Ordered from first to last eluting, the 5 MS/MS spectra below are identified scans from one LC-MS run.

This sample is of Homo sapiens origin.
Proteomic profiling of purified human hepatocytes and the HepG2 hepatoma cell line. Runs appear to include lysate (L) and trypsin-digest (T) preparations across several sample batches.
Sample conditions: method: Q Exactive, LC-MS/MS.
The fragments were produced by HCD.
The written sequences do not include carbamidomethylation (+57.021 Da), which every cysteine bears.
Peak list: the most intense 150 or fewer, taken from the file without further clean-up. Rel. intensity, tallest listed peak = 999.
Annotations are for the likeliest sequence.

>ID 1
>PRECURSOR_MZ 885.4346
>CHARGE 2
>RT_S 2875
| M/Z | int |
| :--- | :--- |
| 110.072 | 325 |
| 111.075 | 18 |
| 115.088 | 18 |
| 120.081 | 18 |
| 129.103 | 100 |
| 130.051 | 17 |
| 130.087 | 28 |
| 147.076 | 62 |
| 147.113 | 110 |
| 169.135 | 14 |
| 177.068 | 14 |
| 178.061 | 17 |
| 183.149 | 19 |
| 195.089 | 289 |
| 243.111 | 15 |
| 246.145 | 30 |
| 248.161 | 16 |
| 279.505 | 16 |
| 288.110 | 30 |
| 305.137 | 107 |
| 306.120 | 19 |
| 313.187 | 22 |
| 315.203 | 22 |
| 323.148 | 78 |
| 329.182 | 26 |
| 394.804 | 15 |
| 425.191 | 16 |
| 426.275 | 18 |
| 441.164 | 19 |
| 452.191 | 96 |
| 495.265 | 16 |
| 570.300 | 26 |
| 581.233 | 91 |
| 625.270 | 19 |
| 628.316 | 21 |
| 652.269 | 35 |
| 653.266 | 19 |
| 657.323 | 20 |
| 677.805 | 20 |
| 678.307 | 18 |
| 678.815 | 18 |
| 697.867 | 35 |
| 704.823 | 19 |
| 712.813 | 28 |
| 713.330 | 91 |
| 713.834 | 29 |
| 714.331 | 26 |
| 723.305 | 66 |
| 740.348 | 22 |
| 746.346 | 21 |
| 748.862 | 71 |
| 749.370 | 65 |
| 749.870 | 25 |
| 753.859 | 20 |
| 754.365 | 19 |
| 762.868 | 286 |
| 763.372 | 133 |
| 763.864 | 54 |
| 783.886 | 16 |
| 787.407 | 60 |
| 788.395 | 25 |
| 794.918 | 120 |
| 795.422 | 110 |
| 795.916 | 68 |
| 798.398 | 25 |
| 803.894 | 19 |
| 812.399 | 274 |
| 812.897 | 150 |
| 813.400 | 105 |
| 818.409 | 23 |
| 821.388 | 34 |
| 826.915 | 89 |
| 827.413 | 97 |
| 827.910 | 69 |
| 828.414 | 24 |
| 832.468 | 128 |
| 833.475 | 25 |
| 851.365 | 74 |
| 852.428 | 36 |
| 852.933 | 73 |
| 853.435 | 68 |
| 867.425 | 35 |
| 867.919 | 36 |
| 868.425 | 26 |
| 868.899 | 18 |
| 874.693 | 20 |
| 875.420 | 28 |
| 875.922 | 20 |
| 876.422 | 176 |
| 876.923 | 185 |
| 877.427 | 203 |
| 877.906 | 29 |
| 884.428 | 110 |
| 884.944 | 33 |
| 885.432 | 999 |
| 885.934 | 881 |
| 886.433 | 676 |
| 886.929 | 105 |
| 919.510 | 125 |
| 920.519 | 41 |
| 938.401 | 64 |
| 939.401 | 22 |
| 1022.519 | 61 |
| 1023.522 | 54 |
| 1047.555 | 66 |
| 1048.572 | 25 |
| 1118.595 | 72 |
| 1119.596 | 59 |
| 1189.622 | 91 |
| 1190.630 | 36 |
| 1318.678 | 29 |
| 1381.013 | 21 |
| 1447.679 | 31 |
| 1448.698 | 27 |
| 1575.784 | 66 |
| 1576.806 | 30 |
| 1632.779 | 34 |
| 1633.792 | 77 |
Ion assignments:
147.076 y1
246.145 y2
832.468 y7
919.510 y8
1047.555 y9
1118.595 y10
1189.622 y11
1318.678 y12
1575.784 y14
788.395 y14^2
1632.779 y15
195.089 b2
323.148 b3
452.191 b4
581.233 b5
652.269 b6
723.305 b7
851.365 b8
938.401 b9
677.805 b12^2
713.330 b13^2
762.868 b14^2
812.399 b15^2
130.051 y1-17
305.137 b3-18
306.120 b3-17
704.823 b13-17^2
753.859 b14-18^2
803.894 b15-17^2
876.422 precursor-18^2
885.432 precursor^2
110.072 imm. H
111.075 imm. H 13C
653.266 b6 13C
678.307 b12^2 13C
678.815 b12^2 13C2
713.834 b13^2 13C
714.331 b13^2 13C2
754.365 b14-18^2 13C
763.372 b14^2 13C
812.897 b15^2 13C
813.400 b15^2 13C2
833.475 y7 13C
876.923 precursor-18^2 13C
877.427 precursor-18^2 13C2
885.934 precursor^2 13C
886.433 precursor^2 13C2
886.929 precursor^2 13C3
920.519 y8 13C
939.401 b9 13C
1119.596 y10 13C
1190.630 y11 13C
Proposed peptides:
- HGQEEAAQSPYRAVVQ 99%

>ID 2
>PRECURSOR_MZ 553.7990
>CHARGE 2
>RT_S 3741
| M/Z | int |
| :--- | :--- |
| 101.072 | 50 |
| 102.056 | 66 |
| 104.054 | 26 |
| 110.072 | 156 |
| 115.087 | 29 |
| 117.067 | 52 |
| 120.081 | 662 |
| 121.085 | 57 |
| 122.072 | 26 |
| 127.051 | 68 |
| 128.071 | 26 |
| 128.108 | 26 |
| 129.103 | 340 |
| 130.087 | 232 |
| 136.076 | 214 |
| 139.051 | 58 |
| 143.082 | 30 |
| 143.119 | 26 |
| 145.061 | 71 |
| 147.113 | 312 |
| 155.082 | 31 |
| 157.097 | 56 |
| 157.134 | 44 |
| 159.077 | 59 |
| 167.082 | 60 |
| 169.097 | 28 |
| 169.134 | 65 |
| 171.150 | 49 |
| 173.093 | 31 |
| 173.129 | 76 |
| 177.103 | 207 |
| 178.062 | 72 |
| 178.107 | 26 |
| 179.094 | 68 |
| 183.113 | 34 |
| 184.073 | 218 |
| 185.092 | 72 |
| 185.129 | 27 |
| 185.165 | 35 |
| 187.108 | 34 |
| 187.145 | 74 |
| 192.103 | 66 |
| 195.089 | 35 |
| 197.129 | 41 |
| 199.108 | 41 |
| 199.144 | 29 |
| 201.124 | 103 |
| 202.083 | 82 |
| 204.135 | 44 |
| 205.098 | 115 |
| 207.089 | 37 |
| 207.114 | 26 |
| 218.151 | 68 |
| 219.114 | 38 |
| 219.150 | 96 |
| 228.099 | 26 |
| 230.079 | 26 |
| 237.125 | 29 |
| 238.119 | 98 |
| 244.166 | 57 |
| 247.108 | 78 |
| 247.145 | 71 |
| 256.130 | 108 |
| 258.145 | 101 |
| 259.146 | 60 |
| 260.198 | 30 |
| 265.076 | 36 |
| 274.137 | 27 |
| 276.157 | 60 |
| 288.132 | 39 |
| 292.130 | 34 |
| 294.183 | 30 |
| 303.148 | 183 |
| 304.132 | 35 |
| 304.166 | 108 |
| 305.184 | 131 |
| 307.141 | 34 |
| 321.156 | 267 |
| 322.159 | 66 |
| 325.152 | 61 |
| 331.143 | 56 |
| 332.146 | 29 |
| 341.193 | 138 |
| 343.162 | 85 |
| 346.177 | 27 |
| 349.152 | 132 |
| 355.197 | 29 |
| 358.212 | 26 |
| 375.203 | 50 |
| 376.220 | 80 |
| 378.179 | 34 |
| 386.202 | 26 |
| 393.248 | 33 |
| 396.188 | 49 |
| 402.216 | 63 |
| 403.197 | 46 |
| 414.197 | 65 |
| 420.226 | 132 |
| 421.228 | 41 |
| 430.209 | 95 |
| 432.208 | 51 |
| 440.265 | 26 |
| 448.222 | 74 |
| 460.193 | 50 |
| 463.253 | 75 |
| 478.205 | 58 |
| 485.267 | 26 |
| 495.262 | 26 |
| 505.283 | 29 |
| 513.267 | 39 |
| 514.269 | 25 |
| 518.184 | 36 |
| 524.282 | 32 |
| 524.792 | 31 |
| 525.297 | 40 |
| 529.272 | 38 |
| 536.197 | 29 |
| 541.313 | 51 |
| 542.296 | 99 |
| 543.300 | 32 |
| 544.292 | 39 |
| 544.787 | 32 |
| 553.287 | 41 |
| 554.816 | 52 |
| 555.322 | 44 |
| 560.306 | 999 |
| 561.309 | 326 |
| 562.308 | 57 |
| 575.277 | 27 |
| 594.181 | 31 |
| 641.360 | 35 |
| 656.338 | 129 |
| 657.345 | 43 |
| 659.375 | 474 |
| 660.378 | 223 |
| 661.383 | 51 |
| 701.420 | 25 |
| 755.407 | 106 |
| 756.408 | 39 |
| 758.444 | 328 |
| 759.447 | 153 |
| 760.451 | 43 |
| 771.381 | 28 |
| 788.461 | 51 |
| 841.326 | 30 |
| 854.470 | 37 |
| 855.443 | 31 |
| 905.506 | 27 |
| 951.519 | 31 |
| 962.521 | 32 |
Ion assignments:
147.113 y1
218.151 y2
305.184 y3
376.220 y4
463.253 y5
560.306 y6
659.375 y7
758.444 y8
905.506 y9
145.061 b2
202.083 b3
349.152 b4
448.222 b5
129.103 y1-18
130.087 y1-17
201.124 y2-17
358.212 y4-18
542.296 y6-18
641.360 y7-18
127.051 b2-18
184.073 b3-18
331.143 b4-18
430.209 b5-18
117.067 a2
321.156 a4
420.226 a5
544.787 precursor-18^2
157.097 internal PS-28
159.077 internal SA
167.082 internal PS-18
169.134 internal VP-28
171.150 internal VV-28
177.103 internal GF-28
185.092 internal PS
197.129 internal VP
199.144 internal VV
205.098 internal GF
219.150 internal FV-28
238.119 internal PSA-18
247.145 internal FV
256.130 internal PSA
292.130 internal SGF
304.166 internal GFV
343.162 internal PSAS
355.197 internal VPSA
414.197 internal PSASA
120.081 imm. F
121.085 imm. F 13C
178.107 internal GF-28 13C
322.159 a4 13C
421.228 a5 13C
543.300 y6-18 13C
561.309 y6 13C
562.308 y6 13C2
660.378 y7 13C
661.383 y7 13C2
759.447 y8 13C
760.451 y8 13C2
Proposed peptides:
- GSGFVVPSASAK 99%

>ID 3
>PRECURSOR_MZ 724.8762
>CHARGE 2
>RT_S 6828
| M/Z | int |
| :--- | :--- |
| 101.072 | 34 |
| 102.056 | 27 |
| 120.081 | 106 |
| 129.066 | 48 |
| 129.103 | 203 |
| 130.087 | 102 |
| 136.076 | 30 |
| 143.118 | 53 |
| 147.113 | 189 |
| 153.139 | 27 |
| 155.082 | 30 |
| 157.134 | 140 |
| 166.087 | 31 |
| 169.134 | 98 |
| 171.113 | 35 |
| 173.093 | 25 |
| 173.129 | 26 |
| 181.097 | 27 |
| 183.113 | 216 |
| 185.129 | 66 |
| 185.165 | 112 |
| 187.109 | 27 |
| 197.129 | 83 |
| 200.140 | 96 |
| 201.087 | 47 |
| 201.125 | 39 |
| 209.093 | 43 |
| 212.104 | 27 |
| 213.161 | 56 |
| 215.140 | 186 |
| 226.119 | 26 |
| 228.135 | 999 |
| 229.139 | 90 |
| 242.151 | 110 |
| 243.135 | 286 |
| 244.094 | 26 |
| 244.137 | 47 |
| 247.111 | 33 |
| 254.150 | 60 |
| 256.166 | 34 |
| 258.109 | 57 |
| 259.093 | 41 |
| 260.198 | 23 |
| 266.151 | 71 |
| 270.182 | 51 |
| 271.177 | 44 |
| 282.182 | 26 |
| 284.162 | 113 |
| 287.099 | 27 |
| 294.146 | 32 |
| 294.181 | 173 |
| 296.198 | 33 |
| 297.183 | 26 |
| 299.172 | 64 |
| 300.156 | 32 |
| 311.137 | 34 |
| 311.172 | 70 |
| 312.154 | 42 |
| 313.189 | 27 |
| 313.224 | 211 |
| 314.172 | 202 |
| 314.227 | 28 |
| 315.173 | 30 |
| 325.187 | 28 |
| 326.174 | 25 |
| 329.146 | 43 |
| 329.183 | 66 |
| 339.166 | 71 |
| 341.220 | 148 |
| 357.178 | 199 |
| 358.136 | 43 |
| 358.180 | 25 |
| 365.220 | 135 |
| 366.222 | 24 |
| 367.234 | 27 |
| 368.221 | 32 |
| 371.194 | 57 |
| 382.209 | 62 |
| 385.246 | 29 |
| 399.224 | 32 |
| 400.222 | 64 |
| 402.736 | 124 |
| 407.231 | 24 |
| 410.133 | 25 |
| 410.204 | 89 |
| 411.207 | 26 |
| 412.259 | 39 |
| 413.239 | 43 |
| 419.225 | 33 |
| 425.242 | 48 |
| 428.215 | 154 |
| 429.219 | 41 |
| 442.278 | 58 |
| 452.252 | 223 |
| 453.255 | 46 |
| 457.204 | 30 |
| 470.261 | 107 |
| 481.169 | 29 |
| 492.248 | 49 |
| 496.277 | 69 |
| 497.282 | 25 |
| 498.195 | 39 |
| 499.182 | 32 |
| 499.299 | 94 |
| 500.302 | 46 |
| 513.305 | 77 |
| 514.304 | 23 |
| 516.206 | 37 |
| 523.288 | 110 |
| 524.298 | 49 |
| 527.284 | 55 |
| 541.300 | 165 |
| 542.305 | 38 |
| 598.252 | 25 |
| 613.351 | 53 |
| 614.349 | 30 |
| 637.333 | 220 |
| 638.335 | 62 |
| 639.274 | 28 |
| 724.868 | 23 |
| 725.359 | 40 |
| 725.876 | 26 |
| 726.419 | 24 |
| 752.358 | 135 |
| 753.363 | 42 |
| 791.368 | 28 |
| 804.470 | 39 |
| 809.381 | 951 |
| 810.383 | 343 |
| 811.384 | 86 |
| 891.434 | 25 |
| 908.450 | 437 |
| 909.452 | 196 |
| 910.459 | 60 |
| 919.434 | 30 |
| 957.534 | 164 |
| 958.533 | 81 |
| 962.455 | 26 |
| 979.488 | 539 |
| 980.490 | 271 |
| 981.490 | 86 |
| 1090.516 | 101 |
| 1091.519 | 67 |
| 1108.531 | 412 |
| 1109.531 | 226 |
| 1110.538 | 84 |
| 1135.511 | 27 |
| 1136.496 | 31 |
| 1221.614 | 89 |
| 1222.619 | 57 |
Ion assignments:
147.113 y1
294.181 y2
365.220 y3
452.252 y4
523.288 y5
637.333 y6
752.358 y7
809.381 y8
908.450 y9
979.488 y10
1108.531 y11
1221.614 y12
129.066 b2
228.135 b3
341.220 b4
470.261 b5
541.300 b6
129.103 y1-18
130.087 y1-17
791.368 y8-18
962.455 y10-17
1090.516 y11-18
101.072 a2
200.140 a3
313.224 a4
513.305 a6
143.118 internal AV-28
171.113 internal AV
173.093 internal EA-28
185.165 internal VI-28
201.087 internal EA
213.161 internal VI
215.140 internal IE-28
243.135 internal IE
270.182 internal GVI
287.099 internal GDN
300.156 internal EAV
314.172 internal IEA
357.178 internal EAVG
358.136 internal GDNA
399.224 internal GVIE
413.239 internal VIEA
102.056 imm. E
120.081 imm. F
229.139 b3 13C
244.137 internal IE 13C
314.227 a4 13C
315.173 internal IEA 13C
358.180 internal EAVG 13C
366.222 y3 13C
453.255 y4 13C
514.304 a6 13C
542.305 b6 13C
638.335 y6 13C
753.363 y7 13C
810.383 y8 13C
811.384 y8 13C2
909.452 y9 13C
910.459 y9 13C2
980.490 y10 13C
981.490 y10 13C2
1091.519 y11-18 13C
1109.531 y11 13C
1110.538 y11 13C2
1222.619 y12 13C
Proposed peptides:
- AGVIEAVGDNASAFK 99%

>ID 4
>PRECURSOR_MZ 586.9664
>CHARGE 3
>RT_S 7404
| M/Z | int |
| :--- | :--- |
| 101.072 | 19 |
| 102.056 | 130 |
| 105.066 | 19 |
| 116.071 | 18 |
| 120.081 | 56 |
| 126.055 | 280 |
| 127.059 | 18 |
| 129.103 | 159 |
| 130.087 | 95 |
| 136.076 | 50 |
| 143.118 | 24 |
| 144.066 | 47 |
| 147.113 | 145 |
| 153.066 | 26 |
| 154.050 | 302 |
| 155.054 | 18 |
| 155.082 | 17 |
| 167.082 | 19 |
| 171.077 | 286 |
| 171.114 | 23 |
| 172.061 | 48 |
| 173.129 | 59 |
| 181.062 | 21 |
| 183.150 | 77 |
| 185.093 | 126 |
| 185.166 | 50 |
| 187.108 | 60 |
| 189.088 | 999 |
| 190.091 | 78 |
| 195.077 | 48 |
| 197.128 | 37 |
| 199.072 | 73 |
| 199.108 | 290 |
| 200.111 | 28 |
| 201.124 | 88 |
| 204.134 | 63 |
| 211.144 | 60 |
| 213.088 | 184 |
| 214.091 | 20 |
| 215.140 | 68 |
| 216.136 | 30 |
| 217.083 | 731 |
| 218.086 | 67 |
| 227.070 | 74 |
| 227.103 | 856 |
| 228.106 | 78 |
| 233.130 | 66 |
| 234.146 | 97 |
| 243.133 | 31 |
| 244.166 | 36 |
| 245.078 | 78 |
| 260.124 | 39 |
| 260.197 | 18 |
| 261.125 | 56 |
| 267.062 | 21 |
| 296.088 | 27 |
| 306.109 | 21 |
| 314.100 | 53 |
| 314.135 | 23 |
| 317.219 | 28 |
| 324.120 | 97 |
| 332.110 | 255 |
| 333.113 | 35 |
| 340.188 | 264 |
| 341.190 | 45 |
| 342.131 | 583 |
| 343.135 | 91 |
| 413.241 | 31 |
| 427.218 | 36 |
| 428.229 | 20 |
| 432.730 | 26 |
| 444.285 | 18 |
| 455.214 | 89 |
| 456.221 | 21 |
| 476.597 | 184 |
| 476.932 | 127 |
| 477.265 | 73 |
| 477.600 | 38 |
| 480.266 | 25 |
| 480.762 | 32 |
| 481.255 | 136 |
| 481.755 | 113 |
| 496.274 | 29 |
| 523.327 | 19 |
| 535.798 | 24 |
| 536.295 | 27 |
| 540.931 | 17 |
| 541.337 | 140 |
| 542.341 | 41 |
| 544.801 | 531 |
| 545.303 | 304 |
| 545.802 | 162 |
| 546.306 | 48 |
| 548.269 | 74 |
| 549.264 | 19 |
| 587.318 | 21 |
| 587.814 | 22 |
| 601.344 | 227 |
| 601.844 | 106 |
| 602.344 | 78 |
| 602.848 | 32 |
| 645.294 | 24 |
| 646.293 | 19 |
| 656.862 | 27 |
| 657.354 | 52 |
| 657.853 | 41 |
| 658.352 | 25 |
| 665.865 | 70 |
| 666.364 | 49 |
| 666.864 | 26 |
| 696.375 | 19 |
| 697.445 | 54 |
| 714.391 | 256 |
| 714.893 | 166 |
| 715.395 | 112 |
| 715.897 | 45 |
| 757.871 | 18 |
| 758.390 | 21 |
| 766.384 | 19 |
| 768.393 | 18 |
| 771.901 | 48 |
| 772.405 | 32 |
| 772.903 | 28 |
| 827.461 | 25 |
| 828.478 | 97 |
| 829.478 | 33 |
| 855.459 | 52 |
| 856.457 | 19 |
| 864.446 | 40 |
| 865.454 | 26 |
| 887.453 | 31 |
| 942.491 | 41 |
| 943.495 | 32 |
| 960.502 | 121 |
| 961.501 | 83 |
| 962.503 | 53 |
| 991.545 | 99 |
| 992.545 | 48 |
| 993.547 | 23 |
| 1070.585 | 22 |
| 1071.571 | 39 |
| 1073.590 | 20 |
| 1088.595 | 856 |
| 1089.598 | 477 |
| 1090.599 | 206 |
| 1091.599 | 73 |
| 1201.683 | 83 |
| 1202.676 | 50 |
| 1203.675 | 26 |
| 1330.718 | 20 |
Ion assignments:
147.113 y1
234.146 y2
444.285 y4
541.337 y5
697.445 y6
828.478 y7
991.545 y8
496.274 y8^2
1088.595 y9
544.801 y9^2
1201.683 y10
601.344 y10^2
1330.718 y11
665.865 y11^2
714.391 y12^2
476.597 y12^3
771.901 y13^2
217.083 b2
332.110 b3
129.103 y1-18
130.087 y1-17
216.136 y2-18
523.327 y5-18
1070.585 y9-18
1071.571 y9-17
535.798 y9-18^2
656.862 y11-18^2
657.354 y11-17^2
199.072 b2-18
314.100 b3-18
189.088 a2
173.129 internal LS-28
183.150 internal LP-28
185.093 internal DP-28
199.108 internal PE-28
201.124 internal LS
211.144 internal LP
213.088 internal DP
215.140 internal EL-28
227.103 internal PE
233.130 internal PY-28
243.133 internal EL
245.078 internal ED
261.125 internal PY
324.120 internal EDP-18
340.188 internal PEL
342.131 internal EDP
455.214 internal DPEL
548.269 internal PYMR
102.056 imm. E
136.076 imm. Y
190.091 a2 13C
200.111 internal PE-28 13C
214.091 internal DP 13C
218.086 b2 13C
228.106 internal PE 13C
333.113 b3 13C
341.190 internal PEL 13C
343.135 internal EDP 13C
456.221 internal DPEL 13C
476.932 y12^3 13C
477.265 y12^3 13C2
477.600 y12^3 13C3
536.295 y9-18^2 13C
542.341 y5 13C
545.303 y9^2 13C
545.802 y9^2 13C2
546.306 y9^2 13C3
601.844 y10^2 13C
602.344 y10^2 13C2
602.848 y10^2 13C3
657.853 y11-17^2 13C
658.352 y11-17^2 13C2
666.364 y11^2 13C
666.864 y11^2 13C2
714.893 y12^2 13C
715.395 y12^2 13C2
715.897 y12^2 13C3
772.405 y13^2 13C
772.903 y13^2 13C2
829.478 y7 13C
992.545 y8 13C
993.547 y8 13C2
1089.598 y9 13C
1090.599 y9 13C2
1091.599 y9 13C3
Proposed peptides:
- SEDPELPYMRPPLSK 99%

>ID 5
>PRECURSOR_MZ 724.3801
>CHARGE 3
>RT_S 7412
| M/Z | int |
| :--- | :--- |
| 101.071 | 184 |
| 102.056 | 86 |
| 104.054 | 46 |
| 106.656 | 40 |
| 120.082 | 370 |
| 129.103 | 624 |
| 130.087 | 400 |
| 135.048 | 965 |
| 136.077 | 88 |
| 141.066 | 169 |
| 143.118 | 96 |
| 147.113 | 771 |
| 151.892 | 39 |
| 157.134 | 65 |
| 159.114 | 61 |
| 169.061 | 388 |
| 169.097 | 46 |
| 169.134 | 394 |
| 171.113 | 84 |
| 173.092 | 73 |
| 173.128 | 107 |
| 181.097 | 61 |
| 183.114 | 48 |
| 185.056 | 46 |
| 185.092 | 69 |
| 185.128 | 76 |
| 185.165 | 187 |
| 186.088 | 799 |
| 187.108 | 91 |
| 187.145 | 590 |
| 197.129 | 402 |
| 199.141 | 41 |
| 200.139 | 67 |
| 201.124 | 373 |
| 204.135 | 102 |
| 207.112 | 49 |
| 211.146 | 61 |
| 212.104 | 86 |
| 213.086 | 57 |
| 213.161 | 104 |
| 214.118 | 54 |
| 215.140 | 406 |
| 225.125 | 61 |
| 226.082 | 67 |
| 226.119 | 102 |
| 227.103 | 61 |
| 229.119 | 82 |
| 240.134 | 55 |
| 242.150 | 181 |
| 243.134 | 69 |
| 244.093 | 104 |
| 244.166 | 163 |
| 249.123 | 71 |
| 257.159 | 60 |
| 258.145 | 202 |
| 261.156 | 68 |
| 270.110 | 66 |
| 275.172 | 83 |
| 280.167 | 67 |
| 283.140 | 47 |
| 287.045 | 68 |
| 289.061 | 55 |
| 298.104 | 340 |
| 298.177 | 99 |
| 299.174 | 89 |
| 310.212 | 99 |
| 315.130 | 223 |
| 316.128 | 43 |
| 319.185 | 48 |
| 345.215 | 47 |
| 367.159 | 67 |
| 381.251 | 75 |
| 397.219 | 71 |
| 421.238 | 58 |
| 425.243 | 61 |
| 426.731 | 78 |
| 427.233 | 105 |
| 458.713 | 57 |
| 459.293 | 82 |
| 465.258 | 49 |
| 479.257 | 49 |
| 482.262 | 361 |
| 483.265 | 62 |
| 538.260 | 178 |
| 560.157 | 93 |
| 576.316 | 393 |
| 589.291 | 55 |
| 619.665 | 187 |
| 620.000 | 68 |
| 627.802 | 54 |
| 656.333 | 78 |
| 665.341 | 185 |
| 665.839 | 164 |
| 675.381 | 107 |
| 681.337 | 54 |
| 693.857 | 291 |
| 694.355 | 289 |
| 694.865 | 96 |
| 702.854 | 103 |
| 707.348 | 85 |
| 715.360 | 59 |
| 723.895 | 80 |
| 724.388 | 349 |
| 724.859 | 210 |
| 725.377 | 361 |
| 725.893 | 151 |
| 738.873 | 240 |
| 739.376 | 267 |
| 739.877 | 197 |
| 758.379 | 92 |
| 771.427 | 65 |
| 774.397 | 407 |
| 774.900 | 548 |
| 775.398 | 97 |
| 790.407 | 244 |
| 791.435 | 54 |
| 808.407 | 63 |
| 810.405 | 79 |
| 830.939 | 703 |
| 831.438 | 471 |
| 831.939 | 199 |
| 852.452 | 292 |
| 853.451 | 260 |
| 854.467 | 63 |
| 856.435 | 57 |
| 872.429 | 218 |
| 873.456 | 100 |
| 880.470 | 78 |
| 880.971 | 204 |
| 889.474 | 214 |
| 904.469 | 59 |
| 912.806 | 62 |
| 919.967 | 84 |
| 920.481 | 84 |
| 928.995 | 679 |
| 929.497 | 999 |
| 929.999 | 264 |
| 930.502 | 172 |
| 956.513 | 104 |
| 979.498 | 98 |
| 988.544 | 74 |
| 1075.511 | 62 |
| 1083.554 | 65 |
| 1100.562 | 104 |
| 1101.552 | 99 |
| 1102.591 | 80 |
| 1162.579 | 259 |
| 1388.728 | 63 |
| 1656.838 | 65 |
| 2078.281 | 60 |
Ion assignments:
147.113 y1
275.172 y2
459.293 y4
956.513 y8
1100.562 y10
665.341 y12^2
738.873 y13^2
774.397 y14^2
830.939 y15^2
880.470 y16^2
928.995 y17^2
619.665 y17^3
186.088 b2
315.130 b3
129.103 y1-18
130.087 y1-17
257.159 y2-18
258.145 y2-17
1083.554 y10-17
656.333 y12-18^2
920.481 y17-17^2
169.061 b2-17
298.104 b3-17
790.407 b15-18^2
310.212 internal PVL
381.251 internal PVLA
101.071 imm. Q
102.056 imm. E
120.082 imm. F
620.000 y17^3 13C
665.839 y12^2 13C
739.376 y13^2 13C
739.877 y13^2 13C2
774.900 y14^2 13C
775.398 y14^2 13C2
831.438 y15^2 13C
831.939 y15^2 13C2
929.497 y17^2 13C
929.999 y17^2 13C2
930.502 y17^2 13C3
Proposed peptides:
- ANEPVLAFTQGSPERDALQK 99%